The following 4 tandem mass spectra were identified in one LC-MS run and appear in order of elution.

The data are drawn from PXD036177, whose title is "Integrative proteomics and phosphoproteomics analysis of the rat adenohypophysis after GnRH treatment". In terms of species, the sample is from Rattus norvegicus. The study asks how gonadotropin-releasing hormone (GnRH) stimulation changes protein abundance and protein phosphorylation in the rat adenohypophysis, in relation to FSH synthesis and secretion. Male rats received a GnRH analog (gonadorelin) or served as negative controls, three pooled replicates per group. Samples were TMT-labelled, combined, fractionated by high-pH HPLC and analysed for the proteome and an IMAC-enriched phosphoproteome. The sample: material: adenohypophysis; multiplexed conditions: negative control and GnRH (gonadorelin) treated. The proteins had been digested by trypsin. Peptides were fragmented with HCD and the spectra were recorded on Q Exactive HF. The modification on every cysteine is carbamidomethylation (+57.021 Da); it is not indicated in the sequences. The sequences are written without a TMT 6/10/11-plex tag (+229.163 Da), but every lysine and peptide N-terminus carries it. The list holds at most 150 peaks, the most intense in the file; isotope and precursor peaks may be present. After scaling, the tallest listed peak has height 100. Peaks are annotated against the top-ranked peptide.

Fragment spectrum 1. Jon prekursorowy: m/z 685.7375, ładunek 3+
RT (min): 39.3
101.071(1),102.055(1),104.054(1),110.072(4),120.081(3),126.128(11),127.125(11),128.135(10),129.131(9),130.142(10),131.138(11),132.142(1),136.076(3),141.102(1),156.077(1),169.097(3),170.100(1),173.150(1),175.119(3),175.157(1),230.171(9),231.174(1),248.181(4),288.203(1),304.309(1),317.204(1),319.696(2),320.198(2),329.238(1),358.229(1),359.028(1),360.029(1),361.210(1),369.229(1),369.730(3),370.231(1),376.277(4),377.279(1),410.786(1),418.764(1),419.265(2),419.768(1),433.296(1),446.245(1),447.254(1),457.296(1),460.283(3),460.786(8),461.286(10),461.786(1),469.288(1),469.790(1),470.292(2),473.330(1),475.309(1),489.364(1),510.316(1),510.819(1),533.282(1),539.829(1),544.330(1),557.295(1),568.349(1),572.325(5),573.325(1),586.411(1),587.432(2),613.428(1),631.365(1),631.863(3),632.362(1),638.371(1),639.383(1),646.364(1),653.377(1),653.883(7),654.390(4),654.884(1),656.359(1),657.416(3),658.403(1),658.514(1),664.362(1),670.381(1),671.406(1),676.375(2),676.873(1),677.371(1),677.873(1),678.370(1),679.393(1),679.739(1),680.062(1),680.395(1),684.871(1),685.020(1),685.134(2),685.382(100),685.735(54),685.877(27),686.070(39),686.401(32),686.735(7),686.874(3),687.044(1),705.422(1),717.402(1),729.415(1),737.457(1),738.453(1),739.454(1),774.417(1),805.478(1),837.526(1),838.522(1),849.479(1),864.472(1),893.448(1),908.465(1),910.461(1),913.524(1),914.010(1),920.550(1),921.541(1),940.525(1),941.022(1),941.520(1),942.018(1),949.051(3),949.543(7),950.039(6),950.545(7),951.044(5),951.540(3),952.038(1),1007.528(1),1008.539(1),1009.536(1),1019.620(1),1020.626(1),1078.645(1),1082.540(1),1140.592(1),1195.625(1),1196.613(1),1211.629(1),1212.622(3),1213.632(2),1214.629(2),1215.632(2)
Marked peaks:
mz,ion
376.277,y1 +K
410.786,y3++ +SK
475.309,y4++ +E
1078.645,y5 +E
539.829,y5++
705.422,y8++ +AFI
805.478,y10++ +SI
317.204,b1 +S
446.245,b2 +E
533.282,b3 +S
646.364,b4 +I
717.402,b5 +A
864.472,b6 +F
679.739,prec-H2O+++
680.062,prec-NH3+++
685.735,prec+++
102.055,Imm-E
120.081,Imm-F
230.171,cleaved tag
126.128,reporter
127.125,reporter
128.135,reporter
129.131,reporter
130.142,reporter
131.138,reporter
132.142,reporter iso1
231.174,cleaved tag iso1
377.279,y1 iso1
680.395,prec-NH3+++ iso1
686.070,prec+++ iso1
686.401,prec+++ iso2
686.735,prec+++ iso3
Peptide call: SESIAFIEESKK
Assignment confidence: 0.90
Modifications: only the fixed ones; Formula: C84[13C]12H158N17[15N]3O28

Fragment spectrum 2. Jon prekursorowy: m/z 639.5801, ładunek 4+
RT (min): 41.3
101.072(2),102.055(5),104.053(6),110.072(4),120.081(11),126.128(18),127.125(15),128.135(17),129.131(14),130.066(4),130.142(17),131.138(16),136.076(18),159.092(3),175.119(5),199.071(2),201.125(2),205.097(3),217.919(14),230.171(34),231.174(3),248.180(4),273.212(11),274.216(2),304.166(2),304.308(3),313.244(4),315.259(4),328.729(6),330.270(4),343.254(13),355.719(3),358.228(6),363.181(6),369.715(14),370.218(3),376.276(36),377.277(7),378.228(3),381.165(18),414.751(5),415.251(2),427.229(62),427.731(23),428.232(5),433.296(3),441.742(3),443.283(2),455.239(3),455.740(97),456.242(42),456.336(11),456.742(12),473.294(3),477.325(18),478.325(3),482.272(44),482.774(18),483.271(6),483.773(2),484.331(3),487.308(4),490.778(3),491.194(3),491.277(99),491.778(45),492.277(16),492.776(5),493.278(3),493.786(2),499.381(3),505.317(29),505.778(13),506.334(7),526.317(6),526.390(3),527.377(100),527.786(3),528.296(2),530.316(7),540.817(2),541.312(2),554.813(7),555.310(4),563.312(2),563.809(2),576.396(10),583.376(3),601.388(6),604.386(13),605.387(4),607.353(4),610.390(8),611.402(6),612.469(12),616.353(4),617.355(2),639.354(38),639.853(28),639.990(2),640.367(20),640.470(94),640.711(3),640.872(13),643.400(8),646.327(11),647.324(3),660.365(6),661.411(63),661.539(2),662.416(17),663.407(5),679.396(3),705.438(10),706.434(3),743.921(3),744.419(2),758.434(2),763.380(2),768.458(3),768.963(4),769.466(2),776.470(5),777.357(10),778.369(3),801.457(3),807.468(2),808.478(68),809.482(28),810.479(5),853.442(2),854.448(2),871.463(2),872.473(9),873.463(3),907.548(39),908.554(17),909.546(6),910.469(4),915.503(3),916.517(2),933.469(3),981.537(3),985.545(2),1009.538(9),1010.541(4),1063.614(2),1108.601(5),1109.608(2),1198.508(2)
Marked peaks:
mz,ion
376.276,y1 +K
610.390,y3 +PH
484.331,y4++ +K
679.396,y7++ +MMQ
743.921,y8++ +E
646.327,b4
777.357,b5 +M
1198.508,b8 +YEE
101.072,Imm-Q
102.055,Imm-E
104.053,Imm-M
110.072,Imm-H
136.076,Imm-Y
230.171,cleaved tag
126.128,reporter
127.125,reporter
128.135,reporter
129.131,reporter
130.142,reporter
131.138,reporter
231.174,cleaved tag iso1
377.277,y1 iso1
744.419,y8++ iso1
Peptide call: SAEEMYEEMMQKPHK
Assignment confidence: 0.90
Modifications: only the fixed ones; Formula: C102[13C]12H182N23[15N]3O33S3; Source protein: Protein piccolo (Pclo, Q9JKS6)

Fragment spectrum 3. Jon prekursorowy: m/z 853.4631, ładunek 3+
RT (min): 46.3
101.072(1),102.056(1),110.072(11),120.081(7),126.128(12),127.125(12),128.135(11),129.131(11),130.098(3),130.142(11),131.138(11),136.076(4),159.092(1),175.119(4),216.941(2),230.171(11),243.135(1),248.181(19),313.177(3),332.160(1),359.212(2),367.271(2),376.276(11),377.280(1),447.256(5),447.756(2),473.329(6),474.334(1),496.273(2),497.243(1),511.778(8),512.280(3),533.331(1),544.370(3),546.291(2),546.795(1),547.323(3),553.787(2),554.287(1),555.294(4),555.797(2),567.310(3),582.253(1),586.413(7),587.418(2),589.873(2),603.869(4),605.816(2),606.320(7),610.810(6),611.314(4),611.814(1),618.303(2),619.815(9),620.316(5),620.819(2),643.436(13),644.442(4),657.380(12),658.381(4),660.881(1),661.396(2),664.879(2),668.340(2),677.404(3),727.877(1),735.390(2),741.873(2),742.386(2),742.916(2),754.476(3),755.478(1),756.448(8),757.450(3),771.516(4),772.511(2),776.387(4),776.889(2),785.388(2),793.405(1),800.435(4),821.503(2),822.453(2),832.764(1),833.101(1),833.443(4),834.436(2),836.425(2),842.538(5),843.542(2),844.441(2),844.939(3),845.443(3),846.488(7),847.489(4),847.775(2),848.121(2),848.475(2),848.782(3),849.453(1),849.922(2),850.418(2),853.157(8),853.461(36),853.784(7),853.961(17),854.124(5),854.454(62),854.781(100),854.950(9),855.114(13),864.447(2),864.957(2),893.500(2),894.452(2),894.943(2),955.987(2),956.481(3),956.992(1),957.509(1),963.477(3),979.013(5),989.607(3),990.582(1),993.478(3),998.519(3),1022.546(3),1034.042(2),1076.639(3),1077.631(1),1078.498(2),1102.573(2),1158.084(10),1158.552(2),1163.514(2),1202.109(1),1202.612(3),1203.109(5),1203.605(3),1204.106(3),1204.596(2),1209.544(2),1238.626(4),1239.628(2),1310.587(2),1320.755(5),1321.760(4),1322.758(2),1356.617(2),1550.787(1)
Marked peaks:
mz,ion
376.276,y1 +K
586.413,y3 +PL
643.436,y4 +G
842.538,y6 +AQ
989.607,y7 +F
1076.639,y8 +S
1320.755,y10 +PF
660.881,y10++
833.443,y13++ +ESE
657.380,b5
756.448,b6 +V
893.500,b7 +H
447.256,b7++
1022.546,b8 +E
511.778,b8++
555.294,b9++ +S
1238.626,b10 +E
619.815,b10++
668.340,b11++ +P
741.873,b12++ +F
785.388,b13++ +S
894.452,b15++ +FA
754.476,y5-NH3
546.291,b9-H2O++
610.810,b10-H2O++
776.387,b13-H2O++
849.922,b14-H2O++
853.461,prec+++
332.160,internal-PFS
101.072,Imm-Q
102.056,Imm-E
110.072,Imm-H
120.081,Imm-F
230.171,cleaved tag
126.128,reporter
127.125,reporter
128.135,reporter
129.131,reporter
130.142,reporter
131.138,reporter
377.280,y1 iso1
447.756,b7++ iso1
512.280,b8++ iso1
546.795,b9-H2O++ iso1
555.797,b9++ iso1
587.418,y3 iso1
611.314,b10-H2O++ iso1
611.814,b10-H2O++ iso2
620.316,b10++ iso1
620.819,b10++ iso2
644.442,y4 iso1
658.381,b5 iso1
755.478,y5-NH3 iso1
757.450,b6 iso1
776.889,b13-H2O++ iso1
843.542,y6 iso1
850.418,b14-H2O++ iso1
1239.628,b10 iso1
1321.760,y10 iso1
1322.758,y10 iso2
Peptide call: GAALDVHESEPFSFAQGPLK
Assignment confidence: 0.99
Modifications: only the fixed ones; Formula: C111[13C]8H182N26[15N]2O34; Source protein: C-terminal-binding protein 2 (Ctbp2, Q9EQH5)

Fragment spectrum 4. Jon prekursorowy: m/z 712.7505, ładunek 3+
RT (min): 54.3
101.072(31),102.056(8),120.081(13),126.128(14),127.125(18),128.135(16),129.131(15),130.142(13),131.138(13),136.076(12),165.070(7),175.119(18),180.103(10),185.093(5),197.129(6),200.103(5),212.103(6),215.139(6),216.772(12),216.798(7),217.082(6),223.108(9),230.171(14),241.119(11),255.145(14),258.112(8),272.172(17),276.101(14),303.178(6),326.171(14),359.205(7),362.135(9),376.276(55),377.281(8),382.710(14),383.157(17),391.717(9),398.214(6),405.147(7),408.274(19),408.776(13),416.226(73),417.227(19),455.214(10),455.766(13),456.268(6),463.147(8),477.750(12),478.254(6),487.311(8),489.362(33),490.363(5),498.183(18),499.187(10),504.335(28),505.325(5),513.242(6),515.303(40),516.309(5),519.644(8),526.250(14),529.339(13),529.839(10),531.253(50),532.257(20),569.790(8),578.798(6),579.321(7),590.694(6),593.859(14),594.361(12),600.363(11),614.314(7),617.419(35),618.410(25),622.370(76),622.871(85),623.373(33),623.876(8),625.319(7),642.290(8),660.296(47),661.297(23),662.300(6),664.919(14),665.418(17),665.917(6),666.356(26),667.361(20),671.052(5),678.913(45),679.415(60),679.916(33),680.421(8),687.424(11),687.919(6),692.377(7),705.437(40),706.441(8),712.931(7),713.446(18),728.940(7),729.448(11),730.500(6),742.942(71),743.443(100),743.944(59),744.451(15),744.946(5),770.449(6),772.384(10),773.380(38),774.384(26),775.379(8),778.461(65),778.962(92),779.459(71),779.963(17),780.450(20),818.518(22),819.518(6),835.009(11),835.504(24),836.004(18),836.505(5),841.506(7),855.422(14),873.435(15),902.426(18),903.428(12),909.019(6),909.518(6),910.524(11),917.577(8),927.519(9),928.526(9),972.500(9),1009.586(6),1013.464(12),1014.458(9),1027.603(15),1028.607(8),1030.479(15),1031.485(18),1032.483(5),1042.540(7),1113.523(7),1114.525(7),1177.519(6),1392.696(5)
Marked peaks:
mz,ion
376.276,y1 +K
504.335,y2 +Q
617.419,y3 +L
730.500,y4 +I
600.363,b3 +LQE
841.506,b5 +LQ
928.526,b6 +S
1027.603,b7 +V
487.311,y2-NH3
910.524,b6-H2O
1009.586,b7-H2O
101.072,Imm-Q
102.056,Imm-E
136.076,Imm-Y
230.171,cleaved tag
126.128,reporter
127.125,reporter
128.135,reporter
129.131,reporter
130.142,reporter
131.138,reporter
377.281,y1 iso1
1028.607,b7 iso1
Peptide call: LQELQSVYDTILQK
Assignment confidence: 0.90
Modifications: only the fixed ones; Formula: C91[13C]8H164N20[15N]2O29
Likely co-fragmented peptide: LKDLEEGIQALM[Oxidation]QELEDGSPR (4+, m/z 712.13): y1 175.119, y2 272.172, y3 359.205, y4 416.226, y5 531.253, y6 660.296, y7 773.380, y8 902.426, y9 1030.479, y10 1177.519